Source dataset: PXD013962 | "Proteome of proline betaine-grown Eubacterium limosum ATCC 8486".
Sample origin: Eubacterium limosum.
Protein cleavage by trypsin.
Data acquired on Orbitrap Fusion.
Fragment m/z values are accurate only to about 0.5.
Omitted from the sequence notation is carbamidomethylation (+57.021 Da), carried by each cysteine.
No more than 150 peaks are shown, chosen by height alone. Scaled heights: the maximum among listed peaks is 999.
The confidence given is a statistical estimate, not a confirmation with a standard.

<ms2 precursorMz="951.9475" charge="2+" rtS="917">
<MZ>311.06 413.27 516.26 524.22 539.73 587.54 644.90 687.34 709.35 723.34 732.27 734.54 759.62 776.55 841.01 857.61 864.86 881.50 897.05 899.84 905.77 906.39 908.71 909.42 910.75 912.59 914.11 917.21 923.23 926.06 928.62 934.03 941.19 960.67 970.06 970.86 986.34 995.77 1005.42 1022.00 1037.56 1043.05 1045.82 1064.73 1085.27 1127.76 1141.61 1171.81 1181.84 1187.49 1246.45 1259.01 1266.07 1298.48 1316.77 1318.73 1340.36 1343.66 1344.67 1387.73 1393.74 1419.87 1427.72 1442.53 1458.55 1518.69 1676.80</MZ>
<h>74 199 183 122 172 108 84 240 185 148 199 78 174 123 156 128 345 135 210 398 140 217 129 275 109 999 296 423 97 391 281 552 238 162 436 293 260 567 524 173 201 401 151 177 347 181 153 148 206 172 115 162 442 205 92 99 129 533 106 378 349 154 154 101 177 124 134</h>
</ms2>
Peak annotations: y5 at 516.26, y6 at 587.54, y7 at 734.54, b7-H2O at 759.62, y8 at 881.50, y9 at 995.77, b9-NH3 at 1005.42, a10 at 1141.61, b11 at 1316.77, y12 at 1343.66, y12 iso1 at 1344.67, b12 at 1387.73, b13-NH3 at 1427.72, y13 at 1458.55, y15 at 1676.80
First choice: LLAFDGCMNFFAGPTNK
Conf.: 0.99
Modifications: only the fixed ones; Calculated monoisotopic mass: 1901.8804 Da; Precursor error: +0.0 ppm; Bond coverage: 8 of 16